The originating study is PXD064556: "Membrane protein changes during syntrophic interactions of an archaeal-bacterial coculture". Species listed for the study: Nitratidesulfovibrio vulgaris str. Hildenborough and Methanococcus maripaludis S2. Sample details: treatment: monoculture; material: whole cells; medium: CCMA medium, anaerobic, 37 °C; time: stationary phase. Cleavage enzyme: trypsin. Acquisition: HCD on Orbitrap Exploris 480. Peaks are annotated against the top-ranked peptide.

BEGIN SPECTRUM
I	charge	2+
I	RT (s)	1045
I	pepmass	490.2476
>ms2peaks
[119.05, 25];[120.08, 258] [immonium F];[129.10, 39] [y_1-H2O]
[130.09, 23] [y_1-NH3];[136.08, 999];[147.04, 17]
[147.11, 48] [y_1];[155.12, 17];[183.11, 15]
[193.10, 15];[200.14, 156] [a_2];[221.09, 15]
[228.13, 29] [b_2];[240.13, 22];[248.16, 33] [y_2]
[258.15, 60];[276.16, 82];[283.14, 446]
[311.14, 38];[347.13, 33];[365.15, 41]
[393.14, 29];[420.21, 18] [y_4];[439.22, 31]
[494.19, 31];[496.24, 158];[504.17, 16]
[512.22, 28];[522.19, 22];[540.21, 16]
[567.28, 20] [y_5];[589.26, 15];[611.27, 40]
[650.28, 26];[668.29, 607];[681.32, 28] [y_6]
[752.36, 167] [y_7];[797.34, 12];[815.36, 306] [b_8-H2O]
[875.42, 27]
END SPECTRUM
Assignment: NIANFGDTK
Confidence: 0.99
Formula: C42H66N12O15
Theoretical neutral mass: 978.4771 Da
Mass error: +3.7 ppm
Intensity explained: 28%
Neutral mass: 978.481 Da
Apparently also in the isolation window: YFGDGYEK/2 at m/z 489.72, with 276.16: y_2, 311.14: b_2, 439.22: y_3, 496.24: y_4, 540.21: b_5, 611.27: y_5, 668.29: y_6